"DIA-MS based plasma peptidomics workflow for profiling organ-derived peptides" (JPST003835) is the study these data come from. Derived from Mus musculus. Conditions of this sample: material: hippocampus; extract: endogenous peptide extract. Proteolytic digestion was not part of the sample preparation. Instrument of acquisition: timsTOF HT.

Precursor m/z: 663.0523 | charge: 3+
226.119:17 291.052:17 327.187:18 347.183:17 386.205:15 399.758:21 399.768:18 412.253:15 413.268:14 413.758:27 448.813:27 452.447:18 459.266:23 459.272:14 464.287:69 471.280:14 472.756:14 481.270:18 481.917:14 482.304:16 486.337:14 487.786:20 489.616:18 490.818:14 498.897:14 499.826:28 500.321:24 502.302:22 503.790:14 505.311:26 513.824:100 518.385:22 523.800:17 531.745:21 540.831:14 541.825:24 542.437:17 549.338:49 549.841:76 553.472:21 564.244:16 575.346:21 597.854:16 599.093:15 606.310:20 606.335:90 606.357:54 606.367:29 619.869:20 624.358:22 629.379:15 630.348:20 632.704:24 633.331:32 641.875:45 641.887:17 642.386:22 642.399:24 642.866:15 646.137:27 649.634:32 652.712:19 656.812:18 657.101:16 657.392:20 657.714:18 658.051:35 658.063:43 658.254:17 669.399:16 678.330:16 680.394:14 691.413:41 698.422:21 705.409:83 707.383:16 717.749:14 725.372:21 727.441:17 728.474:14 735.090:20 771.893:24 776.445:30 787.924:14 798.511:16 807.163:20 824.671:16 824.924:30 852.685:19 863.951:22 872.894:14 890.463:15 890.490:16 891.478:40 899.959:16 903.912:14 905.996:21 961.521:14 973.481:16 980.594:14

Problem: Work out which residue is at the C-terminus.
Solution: Glycine, G.

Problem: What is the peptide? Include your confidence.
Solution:
1. KKNKDIVTVANAVFLRNG: 0.99

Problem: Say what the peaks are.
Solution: internal-TVAN 386.205, b7++ 413.758, y4 459.266, b8++ 464.287, y9-NH3++ 472.756, y9++ 481.270, b4-NH3 482.304, b9-NH3++ 505.311, b9++ 513.824, b10-NH3++ 540.831, b10++ 549.338, b11-NH3++ 597.854, y5 606.335, b11++ 606.357, b12++ 641.875, b13++ 691.413, y6 705.409, b6 727.441, y7 776.445, y8 890.490, y9 961.521